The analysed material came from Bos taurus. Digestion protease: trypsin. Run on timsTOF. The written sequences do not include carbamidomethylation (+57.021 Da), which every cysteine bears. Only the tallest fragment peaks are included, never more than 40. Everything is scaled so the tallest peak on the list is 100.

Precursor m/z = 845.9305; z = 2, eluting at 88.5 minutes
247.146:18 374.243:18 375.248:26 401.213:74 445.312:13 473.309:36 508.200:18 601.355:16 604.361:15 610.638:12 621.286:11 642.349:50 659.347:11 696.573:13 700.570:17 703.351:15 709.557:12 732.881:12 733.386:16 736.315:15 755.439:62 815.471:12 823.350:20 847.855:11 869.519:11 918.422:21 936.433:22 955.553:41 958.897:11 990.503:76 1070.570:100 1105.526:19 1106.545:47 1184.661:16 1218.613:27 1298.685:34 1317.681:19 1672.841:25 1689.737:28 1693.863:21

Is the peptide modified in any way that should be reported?
Negative.

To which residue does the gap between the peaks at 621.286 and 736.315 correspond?
Taking the difference yields 115.029, in agreement with aspartate (D), residue mass 115.027.

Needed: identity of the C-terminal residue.
Arginine, symbol R.

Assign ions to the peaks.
{"y3": 401.213, "y5": 642.349, "y6": 755.439, "y8": 955.553, "y9": 1070.570, "y11": 1298.685, "b5": 508.200, "b6": 621.286, "b7": 736.315, "b8": 823.350, "b9": 936.433, "b9-H2O": 918.422}

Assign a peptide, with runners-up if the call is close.
#1 SSFADIDSLLQIEPR [99%]

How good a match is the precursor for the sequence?
Theory gives m/z 845.9360; the error is then -6.5 ppm.

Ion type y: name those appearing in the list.
y3, y5, y6, y8, y9 and y11.

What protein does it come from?
Translocase of outer mitochondrial membrane 34 (TOMM34, A0ABI0NLH2), residues 294 to 308.

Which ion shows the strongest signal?
The signal at m/z 1070.570 corresponds to y9, namely the last 9 residues (DSLLQIEPR), charge 1+.